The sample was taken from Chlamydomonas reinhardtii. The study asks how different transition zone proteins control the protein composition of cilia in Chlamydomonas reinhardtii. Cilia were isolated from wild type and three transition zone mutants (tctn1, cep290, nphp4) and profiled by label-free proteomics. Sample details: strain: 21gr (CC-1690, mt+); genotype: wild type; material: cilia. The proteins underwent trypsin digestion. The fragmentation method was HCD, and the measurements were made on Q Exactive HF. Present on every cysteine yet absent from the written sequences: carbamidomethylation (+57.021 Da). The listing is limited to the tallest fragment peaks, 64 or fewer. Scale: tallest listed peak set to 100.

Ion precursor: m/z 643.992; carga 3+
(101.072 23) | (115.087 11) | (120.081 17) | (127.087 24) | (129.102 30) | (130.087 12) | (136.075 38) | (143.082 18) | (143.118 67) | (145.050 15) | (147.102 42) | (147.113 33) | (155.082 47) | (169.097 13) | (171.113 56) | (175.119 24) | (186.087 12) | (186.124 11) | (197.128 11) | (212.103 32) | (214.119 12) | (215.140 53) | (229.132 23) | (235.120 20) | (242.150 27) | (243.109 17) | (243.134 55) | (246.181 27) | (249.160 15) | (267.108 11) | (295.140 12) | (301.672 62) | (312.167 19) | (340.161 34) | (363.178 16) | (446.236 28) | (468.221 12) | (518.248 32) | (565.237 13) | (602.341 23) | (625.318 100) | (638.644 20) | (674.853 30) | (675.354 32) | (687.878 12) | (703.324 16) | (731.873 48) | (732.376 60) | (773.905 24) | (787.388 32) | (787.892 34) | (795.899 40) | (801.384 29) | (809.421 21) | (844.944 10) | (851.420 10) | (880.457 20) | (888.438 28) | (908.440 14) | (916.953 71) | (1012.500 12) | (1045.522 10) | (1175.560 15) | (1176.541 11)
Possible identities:
1. PGGQQNVGNFITDRPSSR, 0.99
Mods: none; Elemental formula: C80H128N28O28; Theoretical neutral mass: 1928.9453 Da; Matched intensity: 57%; Bond coverage: 10 of 17; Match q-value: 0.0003; Source protein: SAP domain-containing protein (CHLRE_11g467576v5, A0A2K3D7C1); Location: 284-301; Species: Chlamydomonas reinhardtii; Precursor neutral mass: 1928.954 Da; Residues the ladder does not order: G8-D13, P15-S17
Peak labels: y1 at 175.119; y4 at 446.236; y5 at 602.341; y5^2 at 301.672; y11^2 at 625.318; y12^2 at 674.853; y13^2 at 731.873; y14^2 at 795.899; y16^2 at 888.438; y17^2 at 916.953; b2 at 155.082; b3 at 212.103; b4 at 340.161; b5 at 468.221; y7-NH3 at 801.384; y14-NH3^2 at 787.388; y15-NH3^2 at 851.420; y17-NH3^2 at 908.440; b6-NH3 at 565.237; a2 at 127.087; a4 at 312.167; GQ internal at 186.087; NV-CO internal at 186.124; IT-H2O internal at 197.128; NV internal at 214.119; IT internal at 215.140; QN internal at 243.109; imm(Q) at 101.072; imm(F) at 120.081; y12^2 isotope at 675.354; y13^2 isotope at 732.376; y14-NH3^2 isotope at 787.892